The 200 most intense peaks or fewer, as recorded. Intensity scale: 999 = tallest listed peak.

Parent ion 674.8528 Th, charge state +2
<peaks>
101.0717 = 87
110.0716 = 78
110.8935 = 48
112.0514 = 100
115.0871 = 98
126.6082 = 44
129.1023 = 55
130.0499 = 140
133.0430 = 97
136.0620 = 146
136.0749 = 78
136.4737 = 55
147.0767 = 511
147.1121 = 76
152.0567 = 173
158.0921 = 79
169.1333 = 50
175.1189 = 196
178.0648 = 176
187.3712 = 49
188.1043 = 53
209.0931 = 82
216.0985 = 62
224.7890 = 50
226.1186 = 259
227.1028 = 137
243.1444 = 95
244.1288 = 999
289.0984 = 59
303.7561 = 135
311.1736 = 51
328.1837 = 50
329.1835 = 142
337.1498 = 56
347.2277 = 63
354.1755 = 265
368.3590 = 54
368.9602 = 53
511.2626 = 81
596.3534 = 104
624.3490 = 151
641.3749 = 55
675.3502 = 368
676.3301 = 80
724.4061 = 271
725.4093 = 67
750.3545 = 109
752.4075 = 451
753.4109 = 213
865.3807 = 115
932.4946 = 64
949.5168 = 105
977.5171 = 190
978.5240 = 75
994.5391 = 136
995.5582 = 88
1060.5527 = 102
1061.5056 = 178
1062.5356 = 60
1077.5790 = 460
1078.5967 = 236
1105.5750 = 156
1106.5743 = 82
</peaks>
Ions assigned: 147.0767 -> y1, 244.1288 -> y2, 511.2626 -> b4, 624.3490 -> b5, 752.4075 -> b6, 977.5171 -> b8, 1105.5750 -> b9, 130.0499 -> y1-NH3, 226.1186 -> y2-H2O, 227.1028 -> y2-NH3, 354.1755 -> y3-H2O, 596.3534 -> a5, 724.4061 -> a6, 949.5168 -> a8, 1077.5790 -> a9, 101.0717 -> immonium Q, 725.4093 -> a6 iso1, 753.4109 -> b6 iso1, 978.5240 -> b8 iso1, 1106.5743 -> b9 iso1
Top candidate: RPEQLQPQQPQ
ID confidence: near certain
Lower-ranked matches: none close
Modifications: none
Monoisotopic mass: 1347.6895 Da
Mass error: +1.1 ppm
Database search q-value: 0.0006
Protein: Piezo-type mechanosensitive ion channel component (Piezo, M9MSG8)
Location: 2541-2551
Neutral mass: 1347.691 Da
Order taken from the database: R1-Q4, P7-Q8

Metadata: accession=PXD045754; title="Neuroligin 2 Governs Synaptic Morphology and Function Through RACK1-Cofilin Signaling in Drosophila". The origin of the sample is Drosophila melanogaster. Conditions of this sample: extract: affinity pull-down. Cleavage enzyme: trypsin. Mass spectrometer: Q Exactive. Fragmentation method: HCD.